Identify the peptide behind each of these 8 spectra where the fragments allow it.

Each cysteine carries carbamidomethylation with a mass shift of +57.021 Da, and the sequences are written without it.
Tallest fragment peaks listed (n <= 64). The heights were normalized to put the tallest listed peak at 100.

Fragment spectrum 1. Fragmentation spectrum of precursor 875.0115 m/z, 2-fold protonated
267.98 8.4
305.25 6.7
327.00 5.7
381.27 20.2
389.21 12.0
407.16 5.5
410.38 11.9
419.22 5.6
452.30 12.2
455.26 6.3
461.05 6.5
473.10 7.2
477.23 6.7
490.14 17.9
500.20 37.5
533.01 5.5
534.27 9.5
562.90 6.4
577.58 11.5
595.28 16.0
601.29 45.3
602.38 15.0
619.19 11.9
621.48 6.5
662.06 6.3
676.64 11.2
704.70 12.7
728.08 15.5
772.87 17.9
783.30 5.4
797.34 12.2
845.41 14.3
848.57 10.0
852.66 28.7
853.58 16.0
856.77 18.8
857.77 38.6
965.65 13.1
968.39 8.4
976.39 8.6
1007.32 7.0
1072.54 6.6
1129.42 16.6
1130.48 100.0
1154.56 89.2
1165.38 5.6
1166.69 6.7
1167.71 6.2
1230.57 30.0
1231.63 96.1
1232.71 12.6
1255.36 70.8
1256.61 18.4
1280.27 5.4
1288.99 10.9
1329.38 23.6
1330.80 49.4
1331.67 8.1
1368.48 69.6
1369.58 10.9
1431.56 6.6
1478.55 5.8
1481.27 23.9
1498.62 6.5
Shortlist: unassigned

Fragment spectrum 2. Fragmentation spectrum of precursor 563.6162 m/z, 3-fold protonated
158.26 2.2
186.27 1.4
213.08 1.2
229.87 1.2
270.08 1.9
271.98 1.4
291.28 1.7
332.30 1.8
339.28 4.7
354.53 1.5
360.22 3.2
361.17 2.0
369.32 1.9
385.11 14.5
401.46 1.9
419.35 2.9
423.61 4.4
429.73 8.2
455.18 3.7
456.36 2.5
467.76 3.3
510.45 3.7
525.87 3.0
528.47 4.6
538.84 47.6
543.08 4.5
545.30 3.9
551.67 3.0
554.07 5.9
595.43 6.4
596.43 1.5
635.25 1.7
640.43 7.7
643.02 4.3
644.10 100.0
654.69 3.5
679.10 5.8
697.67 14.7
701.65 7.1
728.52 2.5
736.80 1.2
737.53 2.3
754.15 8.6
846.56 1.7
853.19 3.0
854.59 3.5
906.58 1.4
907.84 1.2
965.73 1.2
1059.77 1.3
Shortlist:
1. ESADPLGAW(kyn)LQDARR [35%]
Matched peaks:
385.11,b4-H2O or y3-NH3
429.73,y11^3
510.45,y8^2
538.84,y9^2
644.10,y11^2
701.65,y12^2

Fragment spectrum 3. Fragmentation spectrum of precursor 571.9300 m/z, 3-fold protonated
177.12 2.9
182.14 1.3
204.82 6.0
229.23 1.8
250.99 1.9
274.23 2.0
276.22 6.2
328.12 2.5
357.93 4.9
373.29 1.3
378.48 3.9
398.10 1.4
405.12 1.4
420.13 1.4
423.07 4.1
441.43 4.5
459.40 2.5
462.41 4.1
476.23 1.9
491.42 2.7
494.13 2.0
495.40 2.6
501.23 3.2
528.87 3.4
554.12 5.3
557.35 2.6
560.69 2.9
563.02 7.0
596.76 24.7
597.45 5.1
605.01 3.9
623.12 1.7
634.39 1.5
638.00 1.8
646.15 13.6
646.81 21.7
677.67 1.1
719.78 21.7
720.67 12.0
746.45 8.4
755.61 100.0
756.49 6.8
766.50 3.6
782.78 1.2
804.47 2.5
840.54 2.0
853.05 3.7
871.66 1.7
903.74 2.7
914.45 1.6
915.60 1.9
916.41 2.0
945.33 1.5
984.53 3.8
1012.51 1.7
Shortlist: not identified

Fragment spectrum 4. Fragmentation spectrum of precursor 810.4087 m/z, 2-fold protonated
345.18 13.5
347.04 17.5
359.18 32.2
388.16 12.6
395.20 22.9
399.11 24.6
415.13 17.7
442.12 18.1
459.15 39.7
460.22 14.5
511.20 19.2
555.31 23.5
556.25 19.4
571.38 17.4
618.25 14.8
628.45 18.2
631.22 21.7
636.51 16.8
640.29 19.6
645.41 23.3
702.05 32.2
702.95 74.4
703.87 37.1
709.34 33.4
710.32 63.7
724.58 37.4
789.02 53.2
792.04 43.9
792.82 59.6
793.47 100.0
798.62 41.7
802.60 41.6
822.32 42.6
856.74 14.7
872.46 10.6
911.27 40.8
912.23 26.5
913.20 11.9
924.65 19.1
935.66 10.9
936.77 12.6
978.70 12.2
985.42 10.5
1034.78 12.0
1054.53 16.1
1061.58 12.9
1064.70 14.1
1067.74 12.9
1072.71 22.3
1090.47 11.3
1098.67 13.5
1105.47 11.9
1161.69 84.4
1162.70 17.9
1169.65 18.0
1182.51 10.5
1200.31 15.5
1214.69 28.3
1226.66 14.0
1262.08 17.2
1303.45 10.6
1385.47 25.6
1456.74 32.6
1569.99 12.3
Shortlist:
1. (+26)-FGGGNPELLTQM(ox)VSK [40%]
Matched peaks:
345.18,b4
442.12,b5-NH3
459.15,b5
460.22,b5 isotope
709.34,y6
822.32,y7
911.27,b9
912.23,b9 isotope
935.66,y8
1064.70,y9
1161.69,y10
1162.70,y10 isotope

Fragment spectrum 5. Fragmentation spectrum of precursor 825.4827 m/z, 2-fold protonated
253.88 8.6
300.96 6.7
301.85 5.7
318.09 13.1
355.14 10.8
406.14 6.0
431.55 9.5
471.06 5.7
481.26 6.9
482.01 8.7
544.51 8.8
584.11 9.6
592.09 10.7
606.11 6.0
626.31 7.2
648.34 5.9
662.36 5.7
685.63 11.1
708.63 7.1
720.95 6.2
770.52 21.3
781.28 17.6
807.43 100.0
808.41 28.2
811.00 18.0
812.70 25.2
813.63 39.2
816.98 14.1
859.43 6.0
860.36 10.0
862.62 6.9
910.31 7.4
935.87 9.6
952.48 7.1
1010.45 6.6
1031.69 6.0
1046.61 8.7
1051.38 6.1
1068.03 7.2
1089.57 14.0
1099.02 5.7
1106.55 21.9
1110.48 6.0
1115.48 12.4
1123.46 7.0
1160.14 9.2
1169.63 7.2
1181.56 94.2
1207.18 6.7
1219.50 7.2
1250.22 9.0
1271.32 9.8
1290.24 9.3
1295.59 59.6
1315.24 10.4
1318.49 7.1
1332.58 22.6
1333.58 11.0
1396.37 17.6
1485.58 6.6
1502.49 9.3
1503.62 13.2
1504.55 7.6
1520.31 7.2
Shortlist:
1. (+26)-NLTNPNTVIILIGNK [90%]
PTMs: an acetaldehyde adduct on the N-terminus
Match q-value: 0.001
Taxon: Homo sapiens
Matched peaks:
253.88,b2
300.96,y3-NH3
318.09,y3
355.14,b3
648.34,y12^2
662.36,b6-H2O
770.52,y7
781.28,b7
952.48,y9-H2O
1089.57,b10-NH3
1106.55,b10
1181.56,y11
1219.50,b11
1295.59,y12
1332.58,b12
1333.58,b12 isotope
1485.58,b14-H2O
1503.62,b14
1504.55,b14 isotope

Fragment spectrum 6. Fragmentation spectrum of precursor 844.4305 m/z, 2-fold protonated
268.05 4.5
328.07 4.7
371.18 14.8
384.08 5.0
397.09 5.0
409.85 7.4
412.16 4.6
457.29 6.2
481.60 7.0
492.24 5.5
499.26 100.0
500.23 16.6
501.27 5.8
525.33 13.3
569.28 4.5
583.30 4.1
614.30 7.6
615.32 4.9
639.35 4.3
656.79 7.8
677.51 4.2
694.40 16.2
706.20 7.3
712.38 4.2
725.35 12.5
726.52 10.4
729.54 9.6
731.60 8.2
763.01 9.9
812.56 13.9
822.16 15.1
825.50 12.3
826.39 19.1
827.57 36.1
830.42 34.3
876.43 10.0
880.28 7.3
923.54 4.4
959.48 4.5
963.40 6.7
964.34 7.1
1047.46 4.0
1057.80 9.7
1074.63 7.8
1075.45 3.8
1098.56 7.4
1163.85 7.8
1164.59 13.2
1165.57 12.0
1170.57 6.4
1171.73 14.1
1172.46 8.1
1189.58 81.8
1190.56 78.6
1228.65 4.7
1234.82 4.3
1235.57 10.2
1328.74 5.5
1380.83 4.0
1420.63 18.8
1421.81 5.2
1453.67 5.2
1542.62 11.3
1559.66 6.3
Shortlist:
1. (+26)-LKGEATVSFDDPPSAK [85%]
PTMs: an acetaldehyde adduct on the N-terminus
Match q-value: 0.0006
Taxon: Homo sapiens
Matched peaks:
499.26,y5
500.23,y5 isotope
525.33,b5
614.30,y6
712.38,y7-NH3
725.35,b7
729.54,y7
812.56,b8
876.43,y8
959.48,b9
963.40,y9
1074.63,b10
1075.45,b10 isotope
1171.73,b11-H2O
1189.58,b11
1420.63,y14
1421.81,y14 isotope
1453.67,b14-NH3

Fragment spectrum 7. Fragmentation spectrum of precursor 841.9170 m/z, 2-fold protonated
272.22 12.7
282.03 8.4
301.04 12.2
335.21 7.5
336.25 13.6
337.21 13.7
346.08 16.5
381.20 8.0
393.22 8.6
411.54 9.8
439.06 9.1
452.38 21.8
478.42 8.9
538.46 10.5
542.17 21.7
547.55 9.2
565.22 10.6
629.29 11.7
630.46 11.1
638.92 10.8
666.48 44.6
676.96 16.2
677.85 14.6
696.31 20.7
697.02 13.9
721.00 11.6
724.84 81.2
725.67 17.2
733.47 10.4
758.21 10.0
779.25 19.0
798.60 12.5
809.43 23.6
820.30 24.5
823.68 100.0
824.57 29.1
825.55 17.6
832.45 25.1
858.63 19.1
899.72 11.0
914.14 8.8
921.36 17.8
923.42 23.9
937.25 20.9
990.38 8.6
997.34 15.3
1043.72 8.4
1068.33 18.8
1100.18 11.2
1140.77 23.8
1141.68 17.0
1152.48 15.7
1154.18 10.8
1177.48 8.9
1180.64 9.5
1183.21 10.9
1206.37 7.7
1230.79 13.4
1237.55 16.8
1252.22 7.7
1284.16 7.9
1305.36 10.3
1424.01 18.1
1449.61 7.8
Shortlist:
1. YAGPE(me)DDAAITLAFSK [70%]
2. YAGPED(me)DAAITLAFSK [15%]
Taxon: Homo sapiens
Matched peaks, taking the likeliest candidate:
381.20,y3
452.38,y4 or y9-H2O^2
565.22,y5
629.29,b6-H2O
666.48,y6
696.31,y13^2
724.84,y14^2
779.25,y7
921.36,y9
1449.61,b14

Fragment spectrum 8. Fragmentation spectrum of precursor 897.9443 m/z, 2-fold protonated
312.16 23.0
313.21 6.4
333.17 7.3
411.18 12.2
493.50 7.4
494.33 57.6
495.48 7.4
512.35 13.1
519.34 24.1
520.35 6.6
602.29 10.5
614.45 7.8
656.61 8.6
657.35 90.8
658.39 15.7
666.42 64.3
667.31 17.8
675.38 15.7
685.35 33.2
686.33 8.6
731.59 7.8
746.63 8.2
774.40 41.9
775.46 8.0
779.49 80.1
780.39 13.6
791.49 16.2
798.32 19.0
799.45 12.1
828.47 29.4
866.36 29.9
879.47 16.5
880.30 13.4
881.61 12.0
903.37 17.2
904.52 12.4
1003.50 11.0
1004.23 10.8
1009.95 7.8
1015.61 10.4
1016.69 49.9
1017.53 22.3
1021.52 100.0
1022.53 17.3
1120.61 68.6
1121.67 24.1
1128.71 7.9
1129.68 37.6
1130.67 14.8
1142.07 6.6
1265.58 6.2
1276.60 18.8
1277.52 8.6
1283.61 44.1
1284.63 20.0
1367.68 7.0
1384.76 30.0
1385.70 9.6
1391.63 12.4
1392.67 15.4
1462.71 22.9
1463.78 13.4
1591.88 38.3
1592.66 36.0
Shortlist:
1. (+26)-VGEVTYVELLM(ox)DAEGK [90%]
PTMs: an acetaldehyde adduct on the N-terminus and oxidation on M11
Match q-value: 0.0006
Taxon: Homo sapiens
Matched peaks:
312.16,b3
333.17,y3
411.18,b4
494.33,b5-H2O
495.48,b5-H2O isotope
512.35,b5
519.34,y5
520.35,y5 isotope
657.35,b6-H2O
658.39,b6-H2O isotope
666.42,y6
667.31,y6 isotope
675.38,b6
774.40,b7
775.46,b7 isotope
779.49,y7
780.39,y7 isotope
903.37,b8
904.52,b8 isotope
1003.50,y9-H2O
1016.69,b9
1017.53,b9 isotope
1021.52,y9
1022.53,y9 isotope
1120.61,y10
1121.67,y10 isotope
1129.68,b10
1130.67,b10 isotope
1265.58,y11-H2O
1276.60,b11
1277.52,b11 isotope
1283.61,y11
1284.63,y11 isotope
1367.68,y12-NH3
1384.76,y12
1385.70,y12 isotope
1391.63,b12
1462.71,b13
1463.78,b13 isotope
1591.88,b14

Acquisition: Sample organism: Homo sapiens. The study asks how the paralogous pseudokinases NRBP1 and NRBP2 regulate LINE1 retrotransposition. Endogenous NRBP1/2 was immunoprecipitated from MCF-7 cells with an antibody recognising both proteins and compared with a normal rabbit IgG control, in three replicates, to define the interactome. Digest: trypsin. Fragment masses are of low resolution, good to about 0.5 m/z.